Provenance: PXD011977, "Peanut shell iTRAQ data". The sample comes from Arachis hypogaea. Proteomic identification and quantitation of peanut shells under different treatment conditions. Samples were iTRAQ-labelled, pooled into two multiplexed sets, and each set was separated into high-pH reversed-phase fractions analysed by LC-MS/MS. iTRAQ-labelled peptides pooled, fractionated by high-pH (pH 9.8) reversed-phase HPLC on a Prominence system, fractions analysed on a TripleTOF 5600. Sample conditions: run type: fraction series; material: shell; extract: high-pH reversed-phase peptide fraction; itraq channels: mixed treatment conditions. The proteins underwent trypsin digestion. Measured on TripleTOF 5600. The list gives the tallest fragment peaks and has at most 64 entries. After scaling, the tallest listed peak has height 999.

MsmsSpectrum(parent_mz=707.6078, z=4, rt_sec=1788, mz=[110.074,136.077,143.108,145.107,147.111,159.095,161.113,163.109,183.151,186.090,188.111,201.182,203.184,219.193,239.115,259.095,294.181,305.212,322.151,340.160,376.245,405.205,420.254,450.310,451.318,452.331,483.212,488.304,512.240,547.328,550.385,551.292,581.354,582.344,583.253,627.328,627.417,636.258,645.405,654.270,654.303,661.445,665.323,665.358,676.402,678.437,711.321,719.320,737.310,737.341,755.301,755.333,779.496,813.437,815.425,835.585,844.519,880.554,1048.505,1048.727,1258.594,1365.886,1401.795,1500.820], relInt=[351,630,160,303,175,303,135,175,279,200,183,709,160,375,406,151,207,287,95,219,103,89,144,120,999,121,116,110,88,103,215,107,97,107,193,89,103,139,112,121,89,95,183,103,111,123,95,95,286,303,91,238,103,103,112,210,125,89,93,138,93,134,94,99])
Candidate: THTQDATPLTLGQEFSGYTTQVK[iTRAQ8plex] - fairly high, 90%
PTMs: an iTRAQ 8-plex tag on K23
Chemical formula: C117[13C]7H195N32[15N]O42
Theoretical neutral mass: 2826.4343 Da
Explained intensity: 36%
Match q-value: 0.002
Neutral mass: 2826.402 Da
Order not shown by the fragments: T1-H2, Q4-D5, A6-T7, P8-Y18
Peak labels:
451.32  y1+
136.08  Y immonium
239.12  b2+
110.07  H immonium
305.21  tag ion
737.31  b7-H2O+
755.33  b7+
340.16  b3+
550.39  y2+
583.25  b5+
678.44  y3+
779.50  y4+
322.15  b3-H2O+
1048.51  b10-H2O+
880.55  y5+